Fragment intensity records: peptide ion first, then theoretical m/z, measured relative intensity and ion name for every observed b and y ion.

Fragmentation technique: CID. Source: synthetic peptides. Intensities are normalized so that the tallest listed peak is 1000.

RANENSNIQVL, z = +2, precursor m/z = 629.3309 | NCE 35
```
pk 231.170 60 y(2)
pk 342.188 20 b(3)
pk 359.229 50 y(3)
pk 450.220 40 b(8)++
pk 471.231 20 b(4)
pk 472.313 20 y(4)
pk 514.249 180 b(9)++
pk 563.784 1000 b(10)++
pk 585.274 30 b(5)
pk 673.388 20 y(6)
pk 786.349 30 b(7)
pk 899.433 120 b(8)
pk 1027.492 150 b(9)
```

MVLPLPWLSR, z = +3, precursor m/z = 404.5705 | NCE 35
```
pk 231.116 50 b(2)
pk 329.687 1000 y(5)++
pk 344.200 40 b(3)
pk 375.235 190 y(3)
pk 386.229 40 y(6)++
pk 434.756 50 y(7)++
pk 441.253 90 b(4)
pk 491.298 240 y(8)++
pk 540.832 30 y(9)++
pk 554.337 390 b(5)
pk 561.314 190 y(4)
pk 651.390 50 b(6)
pk 658.367 80 y(5)
```

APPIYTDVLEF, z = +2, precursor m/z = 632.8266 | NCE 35
```
pk 295.129 70 y(2)
pk 379.234 140 b(4)
pk 408.213 130 y(3)
pk 507.281 30 y(4)
pk 542.297 180 b(5)
pk 622.308 60 y(5)
pk 643.345 40 b(6)
pk 723.356 150 y(6)
pk 758.372 60 b(7)
pk 857.440 260 b(8)
pk 886.419 220 y(7)
pk 970.524 340 b(9)
pk 1099.567 1000 b(10)
```

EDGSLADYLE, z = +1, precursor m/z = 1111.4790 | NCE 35
```
pk 539.235 30 y(4)
pk 573.251 70 b(6)
pk 610.272 40 y(5)
pk 688.278 140 b(7)
pk 723.356 60 y(6)
pk 810.388 30 y(7)
pk 851.342 570 b(8)
pk 867.409 70 y(8)
pk 964.426 1000 b(9)
```

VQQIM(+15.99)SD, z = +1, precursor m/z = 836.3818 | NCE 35
```
pk 356.193 400 b(3)
pk 368.112 90 y(3)
pk 469.277 590 b(4)
pk 481.196 250 y(4)
pk 609.255 540 y(5)
pk 616.312 1000 b(5)
pk 703.344 520 b(6)
pk 737.313 50 y(6)
```

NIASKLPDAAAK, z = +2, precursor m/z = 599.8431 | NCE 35
```
pk 218.150 60 y(2)
pk 228.134 270 b(2)
pk 289.187 40 y(3)
pk 299.171 180 b(3)
pk 360.224 460 y(4)
pk 386.203 120 b(4)
pk 407.245 30 y(8)++
pk 450.761 50 y(9)++
pk 455.753 20 b(9)++
pk 475.251 20 y(5)
pk 486.280 1000 y(10)++
pk 491.272 20 b(10)++
pk 514.298 140 b(5)
pk 526.790 50 b(11)++
pk 542.822 170 y(11)++
pk 572.304 700 y(6)
pk 627.382 320 b(6)
pk 685.388 740 y(7)
pk 813.483 260 y(8)
pk 839.462 350 b(8)
pk 900.515 670 y(9)
pk 910.499 30 b(9)
pk 971.552 810 y(10)
pk 981.536 90 b(10)
pk 1052.573 130 b(11)
```

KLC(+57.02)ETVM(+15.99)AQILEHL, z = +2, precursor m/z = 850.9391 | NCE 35
```
pk 269.161 61 y(2)
pk 398.203 51 y(3)
pk 475.228 10 b(8)++
pk 511.287 71 y(4)
pk 531.260 30 b(4)
pk 535.289 20 y(9)++
pk 539.257 20 b(9)++
pk 585.813 20 y(10)++
pk 595.799 20 b(10)++
pk 624.372 71 y(5)
pk 632.307 30 b(5)
pk 650.334 182 y(11)++
pk 652.341 20 b(11)++
pk 716.862 30 b(12)++
pk 730.350 71 y(12)++
pk 731.376 61 b(6)
pk 752.430 30 y(6)
pk 785.392 1000 b(13)++
pk 786.892 101 y(13)++
pk 823.467 192 y(7)
pk 878.411 30 b(7)
pk 949.448 40 b(8)
pk 970.503 91 y(8)
pk 1069.571 61 y(9)
pk 1077.507 51 b(9)
pk 1170.619 81 y(10)
pk 1190.591 111 b(10)
pk 1299.661 30 y(11)
pk 1303.675 91 b(11)
pk 1432.717 162 b(12)
pk 1459.692 61 y(12)
pk 1572.776 51 y(13)
```

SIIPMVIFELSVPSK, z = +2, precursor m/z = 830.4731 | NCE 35
```
pk 234.145 20 y(2)
pk 314.207 60 b(3)
pk 331.198 360 y(3)
pk 411.260 40 b(4)
pk 430.266 380 y(4)
pk 517.298 230 y(5)
pk 542.301 60 b(5)
pk 559.826 30 y(10)++
pk 625.347 10 y(11)++
pk 630.382 110 y(6)
pk 641.369 40 b(6)
pk 673.873 1000 y(12)++
pk 730.415 360 y(13)++
pk 754.453 110 b(7)
pk 759.425 40 y(7)
pk 786.957 10 y(14)++
pk 901.522 20 b(8)
pk 906.493 100 y(8)
pk 1019.577 180 y(9)
pk 1030.564 50 b(9)
pk 1118.646 60 y(10)
pk 1143.648 20 b(10)
pk 1230.680 470 b(11)
pk 1249.686 70 y(11)
pk 1329.749 150 b(12)
pk 1346.739 680 y(12)
pk 1459.823 10 y(13)
```

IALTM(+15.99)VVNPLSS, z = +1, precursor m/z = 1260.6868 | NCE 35
```
pk 517.262 47 y(5)
pk 546.296 16 b(5)
pk 645.364 109 b(6)
pk 715.398 31 y(7)
pk 744.432 266 b(7)
pk 858.475 1000 b(8)
pk 862.434 31 y(8)
pk 955.528 172 b(9)
pk 963.482 62 y(9)
pk 1068.612 750 b(10)
pk 1076.566 78 y(10)
pk 1155.644 609 b(11)
```

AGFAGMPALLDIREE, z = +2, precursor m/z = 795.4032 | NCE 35
```
pk 276.134 10 b(3)
pk 347.171 10 b(4)
pk 404.193 20 b(5)
pk 433.204 100 y(3)
pk 528.290 30 y(9)++
pk 535.233 210 b(6)
pk 546.288 110 y(4)
pk 593.810 10 y(10)++
pk 632.286 10 b(7)
pk 657.840 30 y(12)++
pk 661.315 150 y(5)
pk 703.323 30 b(8)
pk 721.877 50 b(14)++
pk 731.374 30 y(13)++
pk 774.399 100 y(6)
pk 816.407 40 b(9)
pk 887.483 50 y(7)
pk 929.491 90 b(10)
pk 958.520 20 y(8)
pk 1044.518 60 b(11)
pk 1055.573 1000 y(9)
pk 1157.602 50 b(12)
pk 1186.614 40 y(10)
pk 1243.635 90 y(11)
pk 1313.703 20 b(13)
pk 1314.672 20 y(12)
```

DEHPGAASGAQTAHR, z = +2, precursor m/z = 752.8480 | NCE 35
```
pk 312.178 20 y(2)
pk 382.136 240 b(3)
pk 383.215 80 y(3)
pk 484.263 30 y(4)
pk 485.247 20 y(10)++
pk 536.210 20 b(5)
pk 562.284 600 y(12)++
pk 607.247 70 b(6)
pk 612.321 30 y(5)
pk 630.813 220 y(13)++
pk 678.284 80 b(7)
pk 683.358 30 y(6)
pk 695.335 420 y(14)++
pk 740.380 50 y(7)
pk 765.316 20 b(8)
pk 827.412 180 y(8)
pk 893.375 10 b(10)
pk 898.449 140 y(9)
pk 969.486 50 y(10)
pk 1021.433 20 b(11)
pk 1026.508 130 y(11)
pk 1123.560 1000 y(12)
pk 1193.518 20 b(13)
pk 1330.577 50 b(14)
```